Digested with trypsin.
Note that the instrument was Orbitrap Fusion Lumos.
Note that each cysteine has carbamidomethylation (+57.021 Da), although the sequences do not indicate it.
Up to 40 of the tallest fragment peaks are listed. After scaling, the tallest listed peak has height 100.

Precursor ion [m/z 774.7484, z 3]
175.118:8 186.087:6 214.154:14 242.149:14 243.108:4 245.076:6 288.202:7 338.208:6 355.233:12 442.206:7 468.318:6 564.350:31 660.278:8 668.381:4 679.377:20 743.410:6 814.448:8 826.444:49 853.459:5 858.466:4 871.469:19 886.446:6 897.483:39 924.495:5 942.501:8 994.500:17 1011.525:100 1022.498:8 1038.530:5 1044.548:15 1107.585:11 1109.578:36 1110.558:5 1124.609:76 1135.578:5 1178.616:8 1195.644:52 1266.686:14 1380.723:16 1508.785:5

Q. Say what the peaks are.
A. 175.118 = y1 | 288.202 = y2 | 564.350 = y4 | 679.377 = y5 | 826.444 = y6 | 897.483 = y7 | 1011.525 = y8 | 1124.609 = y9 | 1195.644 = y10 | 1266.686 = y11 | 1380.723 = y12 | 1508.785 = y14 | 242.149 = b2 | 355.233 = b3 | 468.318 = b4 | 743.410 = b7 | 814.448 = b8 | 871.469 = b9 | 942.501 = b10 | 994.500 = y8-NH3 | 1107.585 = y9-NH3 | 1178.616 = y10-NH3 | 338.208 = b3-NH3 | 668.381 = b6-H2O | 853.459 = b9-H2O | 924.495 = b10-H2O | 1038.530 = b11-H2O | 1109.578 = b12-H2O | 1110.558 = b12-NH3 | 214.154 = a2 | 186.087 = int(AN) | 243.108 = int(GAN)

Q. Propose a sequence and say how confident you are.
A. QIIISMGAGANAALNAFDYIIR (0.99)

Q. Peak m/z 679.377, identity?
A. What appears at m/z 679.377 is y5, namely the last 5 residues (DYIIR), charge 1+.